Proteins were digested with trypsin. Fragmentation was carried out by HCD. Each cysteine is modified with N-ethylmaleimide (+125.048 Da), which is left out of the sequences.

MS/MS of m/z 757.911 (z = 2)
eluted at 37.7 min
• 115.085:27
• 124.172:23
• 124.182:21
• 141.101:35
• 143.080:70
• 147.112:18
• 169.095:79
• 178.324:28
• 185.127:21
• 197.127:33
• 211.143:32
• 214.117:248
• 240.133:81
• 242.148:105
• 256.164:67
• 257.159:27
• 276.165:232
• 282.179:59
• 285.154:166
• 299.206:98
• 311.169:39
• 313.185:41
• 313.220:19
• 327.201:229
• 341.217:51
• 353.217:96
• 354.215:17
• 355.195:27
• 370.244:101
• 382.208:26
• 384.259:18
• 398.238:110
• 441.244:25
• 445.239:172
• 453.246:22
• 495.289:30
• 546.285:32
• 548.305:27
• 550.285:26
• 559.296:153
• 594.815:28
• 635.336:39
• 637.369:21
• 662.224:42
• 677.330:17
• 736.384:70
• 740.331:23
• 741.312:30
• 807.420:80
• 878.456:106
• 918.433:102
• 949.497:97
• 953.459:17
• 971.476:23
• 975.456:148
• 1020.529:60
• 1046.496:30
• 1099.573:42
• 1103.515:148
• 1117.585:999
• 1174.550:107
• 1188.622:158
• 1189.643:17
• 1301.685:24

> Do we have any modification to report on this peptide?
Modifications to report: none.

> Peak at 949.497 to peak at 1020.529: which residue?
The interval measures 71.032 and matches alanine (A), residue mass 71.037.

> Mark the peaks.
147.112,y1
548.305,y5
635.336,y6
736.384,y7
807.420,y8
878.456,y9
949.497,y10
1020.529,y11
1117.585,y12
559.296,y12²⁺
1188.622,y13
594.815,y13²⁺
1301.685,y14
143.080,b2
214.117,b3
327.201,b4
398.238,b5
495.289,b6
637.369,b8
1099.573,y12-H2O
550.285,y12-H2O²⁺
115.085,a2
299.206,a4
370.244,a5
141.101,AP-CO internal
169.095,AP internal
185.127,AL internal
240.133,APA internal
256.164,AAL internal
282.179,LAP internal
285.154,AAAA internal
311.169,APAA internal
353.217,ALAP internal
382.208,PAAAA internal

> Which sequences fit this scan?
{"AAALAPAAAATSSNTVK": "secure, 99%"}

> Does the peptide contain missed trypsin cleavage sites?
No missed sites.

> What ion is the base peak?
m/z 1117.585 is labelled y12, which refers to the last 12 residues (PAAAATSSNTVK), charge 1+.